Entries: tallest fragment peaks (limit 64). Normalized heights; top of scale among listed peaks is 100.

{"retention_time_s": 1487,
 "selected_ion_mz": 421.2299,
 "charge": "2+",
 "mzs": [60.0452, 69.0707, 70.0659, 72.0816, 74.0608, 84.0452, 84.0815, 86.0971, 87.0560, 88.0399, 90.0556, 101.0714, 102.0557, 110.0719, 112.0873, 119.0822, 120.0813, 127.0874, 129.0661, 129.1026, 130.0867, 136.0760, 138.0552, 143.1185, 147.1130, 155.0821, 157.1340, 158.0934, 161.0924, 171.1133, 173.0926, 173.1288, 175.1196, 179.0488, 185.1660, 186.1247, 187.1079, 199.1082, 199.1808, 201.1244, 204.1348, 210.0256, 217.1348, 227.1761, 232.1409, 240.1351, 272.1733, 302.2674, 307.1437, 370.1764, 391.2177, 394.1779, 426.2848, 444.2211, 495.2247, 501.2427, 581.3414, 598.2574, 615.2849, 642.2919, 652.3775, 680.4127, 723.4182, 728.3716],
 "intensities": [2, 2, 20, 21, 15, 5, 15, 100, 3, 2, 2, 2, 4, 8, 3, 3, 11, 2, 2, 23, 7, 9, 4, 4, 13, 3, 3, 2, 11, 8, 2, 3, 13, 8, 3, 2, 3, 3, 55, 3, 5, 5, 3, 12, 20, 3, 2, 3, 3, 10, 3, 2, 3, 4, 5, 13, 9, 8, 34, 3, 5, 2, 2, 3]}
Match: IINGPDGR
Assignment confidence: 99%
Not ruled out: none close
Modifications: none
Elemental formula: C35H60N12O12
Calculated monoisotopic mass: 840.4454 Da
Intensity explained: 53%
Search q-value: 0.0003
From protein: RRM domain-containing protein (Esi_0012_0180, D8LDM1)
Position in protein: 85-92
Organism: Ectocarpus siliculosus
Measured neutral mass: 840.445 Da
Residues whose order the peaks leave open: P5-D6
Annotation: y1 at 175.1196; y2 at 232.1409; y4 at 444.2211; y5 at 501.2427; y6 at 615.2849; y7 at 728.3716; b2 at 227.1761; y1-NH3 at 158.0934; y6-NH3 at 598.2574; a2 at 199.1808; internal-GP-CO at 127.0874; internal-GP at 155.0821; P immonium at 70.0659; L/I immonium at 86.0971; N immonium at 87.0560; D immonium at 88.0399; R-NH3 immonium at 112.0873

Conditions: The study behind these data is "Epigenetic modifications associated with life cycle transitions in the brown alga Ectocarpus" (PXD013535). The sample was taken from Ectocarpus siliculosus. Digestion of the proteins employed trypsin. The measurements used Q Exactive HF-X as the mass spectrometer and HCD for fragmentation.